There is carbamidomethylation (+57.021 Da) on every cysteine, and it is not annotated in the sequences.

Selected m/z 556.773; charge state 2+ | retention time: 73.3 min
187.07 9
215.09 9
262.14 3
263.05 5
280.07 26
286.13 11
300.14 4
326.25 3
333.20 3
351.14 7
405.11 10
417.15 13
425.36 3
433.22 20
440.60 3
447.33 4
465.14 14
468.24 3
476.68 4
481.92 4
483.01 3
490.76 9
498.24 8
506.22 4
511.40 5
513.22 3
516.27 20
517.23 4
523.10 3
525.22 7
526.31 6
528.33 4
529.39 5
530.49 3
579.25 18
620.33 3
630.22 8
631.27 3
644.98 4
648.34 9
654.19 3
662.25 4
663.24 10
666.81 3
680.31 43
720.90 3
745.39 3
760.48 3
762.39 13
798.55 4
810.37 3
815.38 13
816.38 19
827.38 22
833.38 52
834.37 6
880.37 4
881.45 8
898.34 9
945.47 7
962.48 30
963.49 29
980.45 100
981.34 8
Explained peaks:
  280.07 y2 +FN
  351.14 y3 +A
  465.14 y4 +N
  579.25 y5 +N
  680.31 y6 +T
  827.38 y7 +F
  898.34 y8 +A
  215.09 b2 +TI
  286.13 b3 +A
  433.22 b4 +F
  648.34 b6 +TN
  762.39 b7 +N
  833.38 b8 +A
  980.45 b9 +F
  262.14 y2-H2O
  263.05 y2-NH3
  333.20 y3-H2O
  662.25 y6-H2O
  663.24 y6-NH3
  810.37 y7-NH3
  880.37 y8-H2O
  516.27 b5-H2O
  630.22 b6-H2O
  745.39 b7-NH3
  815.38 b8-H2O
  816.38 b8-NH3
  962.48 b9-H2O
  187.07 a2
  620.33 a6
  517.23 b5-H2O+i
  834.37 b8+i
  981.34 b9+i
Top hit: TIAFTNNAFN
Conf.: 0.99
Formula: C50H73N13O16
Calculated monoisotopic mass: 1111.5298 Da
Matched intensity: 74%
Cleavages seen: 8 of 9
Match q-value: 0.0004
Source protein: Uncharacterized protein (mhp493, Q600G2)
Neutral mass: 1111.531 Da
Termini: one end was not made by the enzyme
Order taken from the database: T1-I2

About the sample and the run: The study's record names Mesomycoplasma hyopneumoniae 232 and Mycoplasma feriruminatoris. Sample details: strain: 232; material: cells; medium: Hayflick medium without glucose with 0.5% sodium pyruvate; time: 48 h growth. Proteolysis was carried out with trypsin. Spectra were acquired by CID fragmentation; the instrument was LTQ Orbitrap Velos. The fragment scans are low resolution (about ±0.5 m/z).